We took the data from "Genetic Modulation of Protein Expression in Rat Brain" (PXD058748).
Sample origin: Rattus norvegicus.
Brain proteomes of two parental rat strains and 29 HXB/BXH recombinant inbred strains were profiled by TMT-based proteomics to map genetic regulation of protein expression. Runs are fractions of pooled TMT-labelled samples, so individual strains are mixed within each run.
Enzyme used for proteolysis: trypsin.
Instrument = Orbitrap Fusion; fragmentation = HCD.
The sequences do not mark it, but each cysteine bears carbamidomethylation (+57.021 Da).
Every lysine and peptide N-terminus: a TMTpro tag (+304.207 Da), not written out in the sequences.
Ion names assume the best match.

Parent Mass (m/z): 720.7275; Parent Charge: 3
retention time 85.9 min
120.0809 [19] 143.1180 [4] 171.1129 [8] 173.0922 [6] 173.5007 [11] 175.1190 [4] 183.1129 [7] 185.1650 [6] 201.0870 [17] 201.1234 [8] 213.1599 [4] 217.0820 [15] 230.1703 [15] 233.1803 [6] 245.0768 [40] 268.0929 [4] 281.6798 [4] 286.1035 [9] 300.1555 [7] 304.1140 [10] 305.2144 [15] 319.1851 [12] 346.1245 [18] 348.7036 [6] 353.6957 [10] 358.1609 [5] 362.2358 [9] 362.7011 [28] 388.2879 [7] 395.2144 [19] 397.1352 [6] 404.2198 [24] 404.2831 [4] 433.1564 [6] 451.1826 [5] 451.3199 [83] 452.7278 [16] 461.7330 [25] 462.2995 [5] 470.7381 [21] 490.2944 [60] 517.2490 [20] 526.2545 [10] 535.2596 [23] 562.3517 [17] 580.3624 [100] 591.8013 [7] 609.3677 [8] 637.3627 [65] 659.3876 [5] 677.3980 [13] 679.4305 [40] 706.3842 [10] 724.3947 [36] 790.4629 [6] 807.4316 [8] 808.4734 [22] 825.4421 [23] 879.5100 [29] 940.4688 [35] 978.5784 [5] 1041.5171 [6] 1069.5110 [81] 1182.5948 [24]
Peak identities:
451.3199  y1
580.3624  y2
679.4305  y3
808.4734  y4
879.5100  y5
978.5784  y6
362.2358  b1
490.2944  b2
637.3627  b3
724.3947  b4
825.4421  b5
940.4688  b6
1069.5110  b7
1182.5948  b8
562.3517  y2-H2O
281.6798  y2-H2O²⁺
790.4629  y4-H2O
706.3842  b4-H2O
807.4316  b5-H2O
462.2995  a2
609.3677  a3
1041.5171  a7
143.1180  int(VA-CO)
171.1129  int(VA)
173.0922  int(AE-CO)
185.1650  int(LV-CO)
201.0870  int(AE)
213.1599  int(LV)
217.0820  int(TD)
245.0768  int(DE)
286.1035  int(STD-H2O)
300.1555  int(VAE)
304.1140  int(STD)
346.1245  int(TDE)
358.1609  int(DEL)
433.1564  int(STDE)
451.1826  int(FSTD)
120.0809  immonium F
305.2144  intact tag
Best candidate: GQFSTDELVAEVEK (prob. 99%)
Calculated mass: 2159.1607 Da | Intensity explained: 74% | Cleavages seen: 13 of 13 | Protein: Clathrin heavy chain 1 (Cltc, P11442) | Protein positions: 838-851 | Protein's organism: Rattus norvegicus | Stretches of unproven order: none